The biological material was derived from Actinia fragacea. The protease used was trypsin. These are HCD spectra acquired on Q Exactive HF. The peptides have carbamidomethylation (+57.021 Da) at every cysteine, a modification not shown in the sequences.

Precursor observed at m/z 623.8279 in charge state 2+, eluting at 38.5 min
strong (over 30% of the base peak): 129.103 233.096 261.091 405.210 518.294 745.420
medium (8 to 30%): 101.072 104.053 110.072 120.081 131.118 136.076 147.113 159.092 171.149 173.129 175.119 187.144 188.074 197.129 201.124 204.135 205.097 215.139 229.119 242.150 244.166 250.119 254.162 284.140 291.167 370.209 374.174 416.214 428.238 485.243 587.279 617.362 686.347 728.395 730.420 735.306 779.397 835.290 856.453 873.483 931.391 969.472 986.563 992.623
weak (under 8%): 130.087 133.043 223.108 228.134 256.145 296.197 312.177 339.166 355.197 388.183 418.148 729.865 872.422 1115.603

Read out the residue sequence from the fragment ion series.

The precursor's neutral mass is 1245.641 Da, given m/z 623.8279 and charge 2+.

The y ladder begins at 19.018 (water plus a proton) and is read from the C-terminus:
y1 147.113: +128.095 = K
y2 204.135: +57.022 = G
y3 291.167: +87.032 = S
y4 405.210: +114.043 = N
y5 518.294: +113.084 = L/I
y6 617.362: +99.068 = V
y7 745.420: +128.058 = Q
y8 873.483: +128.063 = Q
y9 986.563: +113.080 = L/I
y10 1115.603: +129.040 = E
Difference between MH+ and the last y ion: 131.05 = M

Take a proton (1.007) as the start and read the b series from the N-terminus:
b2 261.091: +260.084 = a gap consistent with E + M
b3 374.174: +113.083 = L/I

Match: MEIQQVINSGK, calculated mass 1245.639 Da. Telling L from I takes more than these masses.

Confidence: near certain, 99%
Assignments: 147.113 [y1], 204.135 [y2], 291.167 [y3], 405.210 [y4], 518.294 [y5], 617.362 [y6], 745.420 [y7], 873.483 [y8], 986.563 [y9], 1115.603 [y10], 261.091 [b2], 374.174 [b3], 129.103 [y1-H2O], 130.087 [y1-NH3], 388.183 [y4-NH3], 728.395 [y7-NH3], 856.453 [y8-NH3], 428.238 [y8-H2O++], 233.096 [a2], 228.134 [internal-QV], 242.150 [internal-IQ], 370.209 [internal-IQQ], 101.072 [immonium Q], 104.053 [immonium M]